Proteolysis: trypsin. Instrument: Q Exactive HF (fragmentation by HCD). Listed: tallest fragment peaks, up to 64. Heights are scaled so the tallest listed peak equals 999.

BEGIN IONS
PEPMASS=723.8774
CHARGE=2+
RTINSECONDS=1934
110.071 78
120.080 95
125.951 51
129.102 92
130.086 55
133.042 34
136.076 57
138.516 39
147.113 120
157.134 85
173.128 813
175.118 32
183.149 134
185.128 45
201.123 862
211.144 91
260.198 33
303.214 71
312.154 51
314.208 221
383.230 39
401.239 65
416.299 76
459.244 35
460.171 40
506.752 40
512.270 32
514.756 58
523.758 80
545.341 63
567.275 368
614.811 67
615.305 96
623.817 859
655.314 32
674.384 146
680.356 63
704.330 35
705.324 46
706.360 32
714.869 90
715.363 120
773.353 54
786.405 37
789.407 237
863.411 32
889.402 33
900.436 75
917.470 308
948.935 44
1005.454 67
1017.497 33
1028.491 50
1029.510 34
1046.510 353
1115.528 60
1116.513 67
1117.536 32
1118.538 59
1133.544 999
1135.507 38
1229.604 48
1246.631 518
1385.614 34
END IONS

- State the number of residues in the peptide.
  Length: 12 residues.

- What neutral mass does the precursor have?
  Computed: 1445.740 Da. Method: (m/z − 1.00728) × 2.

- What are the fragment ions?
  129.102: y1-H2O
130.086: y1-NH3
147.113: y1
173.128: a2
201.123: b2
303.214: y2
314.208: b3
383.230: b4-H2O
401.239: b4
416.299: y3
460.171: int. SEQD
512.270: b5-H2O
514.756: y8-H2O(2+)
523.758: y8(2+)
545.341: y4
567.275: y9(2+)
614.811: y10-H2O(2+)
615.305: y10-NH3(2+)
623.817: y10(2+)
674.384: y5
680.356: y11(2+)
714.869: p-H2O(2+)
715.363: p-NH3(2+)
789.407: y6
900.436: y7-NH3
917.470: y7
1046.510: y8
1115.528: y9-H2O
1116.513: y9-NH3
1133.544: y9
1229.604: y10-NH3
1246.631: y10

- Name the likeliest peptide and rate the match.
  SILSEQDEELRK
Assignment confidence: confident, 99%

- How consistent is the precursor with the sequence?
  Theoretical m/z 723.8754; mass error +2.8 ppm.

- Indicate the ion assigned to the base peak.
  The signal at m/z 1133.544 is annotated y9: the last 9 residues (SEQDEELRK), charge 1+.